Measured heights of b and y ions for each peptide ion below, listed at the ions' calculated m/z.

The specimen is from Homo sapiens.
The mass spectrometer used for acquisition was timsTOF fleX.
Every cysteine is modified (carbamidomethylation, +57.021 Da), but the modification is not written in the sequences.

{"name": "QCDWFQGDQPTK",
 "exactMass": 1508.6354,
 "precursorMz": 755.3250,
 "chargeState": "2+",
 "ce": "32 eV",
 "peak_list": [[289.096,61,"b2"],[345.213,100,"y3"],[404.123,60,"b3"],[588.299,50,"y5"],[590.203,60,"b4"],[645.320,52,"y6"],[737.271,77,"b5"],[773.379,28,"y7"],[865.330,10,"b6"],[920.447,78,"y8"],[1037.378,11,"b8"],[1106.526,58,"y9"],[1165.437,28,"b9"],[1221.553,48,"y10"]]}

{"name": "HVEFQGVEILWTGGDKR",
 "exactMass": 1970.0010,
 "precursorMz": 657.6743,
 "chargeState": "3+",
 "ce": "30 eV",
 "peak_list": [[237.135,35,"b2"],[303.214,54,"y2"],[513.246,41,"b4"],[520.264,100,"b9^2"],[532.284,50,"y5"],[633.331,83,"y6"],[641.304,45,"b5"],[698.326,52,"b6"],[797.394,40,"b7"],[803.423,52,"y14^2"],[819.411,99,"y7"],[867.944,42,"y15^2"],[917.478,42,"y16^2"],[926.437,65,"b8"],[932.495,79,"y8"],[1039.521,10,"b9"],[1152.605,19,"b10"],[1174.621,9,"y10"],[1273.690,29,"y11"]]}

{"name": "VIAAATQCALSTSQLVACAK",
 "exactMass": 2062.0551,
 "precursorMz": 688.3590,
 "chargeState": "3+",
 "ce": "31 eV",
 "peak_list": [[284.197,53,"b3"],[378.181,78,"y3"],[449.218,71,"y4"],[548.286,59,"y5"],[655.377,45,"b7"],[661.370,12,"y6"],[789.429,46,"y7"],[815.408,14,"b8"],[876.461,72,"y8"],[886.445,45,"b9"],[925.959,35,"y18^2"],[977.508,55,"y9"],[982.501,77,"y19^2"],[999.529,31,"b10"],[1064.541,100,"y10"],[1177.625,63,"y11"]]}

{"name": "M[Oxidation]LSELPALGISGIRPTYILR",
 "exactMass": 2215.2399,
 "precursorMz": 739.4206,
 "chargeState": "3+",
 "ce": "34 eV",
 "peak_list": [[477.201,78,"b4"],[590.285,22,"b5"],[673.401,97,"y12^2"],[765.462,77,"y14^2"],[813.988,83,"y15^2"],[870.530,100,"y16^2"],[935.051,64,"y17^2"],[978.568,55,"y18^2"]]}

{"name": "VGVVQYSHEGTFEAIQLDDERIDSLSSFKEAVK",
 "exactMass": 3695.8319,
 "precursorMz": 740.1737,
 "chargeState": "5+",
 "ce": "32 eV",
 "peak_list": [[446.261,61,"y4"],[448.248,100,"y8^2"],[483.293,31,"b5"],[548.306,75,"y10^2"],[574.356,72,"y5"],[646.356,58,"b6"],[717.338,79,"b13^2"],[721.424,27,"y6"],[733.388,21,"b7"],[740.412,41,"y13^2"],[808.456,53,"y7"],[862.447,49,"y15^2"],[895.488,28,"y8"],[919.960,83,"y16^2"],[976.502,77,"y17^2"],[1040.531,72,"y18^2"],[1097.073,57,"y19^2"],[1132.592,60,"y20^2"],[1157.559,98,"b11"],[1187.569,12,"b21^2"]]}

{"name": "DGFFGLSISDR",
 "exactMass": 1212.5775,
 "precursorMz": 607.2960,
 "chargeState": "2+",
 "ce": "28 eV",
 "peak_list": [[290.146,6,"y2"],[320.124,58,"b3"],[377.178,27,"y3"],[467.193,34,"b4"],[490.262,24,"y4"],[524.214,70,"b5"],[577.294,82,"y5"],[637.298,30,"b6"],[690.378,33,"y6"],[724.330,6,"b7"],[747.400,59,"y7"],[837.414,25,"b8"],[894.468,100,"y8"],[1041.536,8,"y9"]]}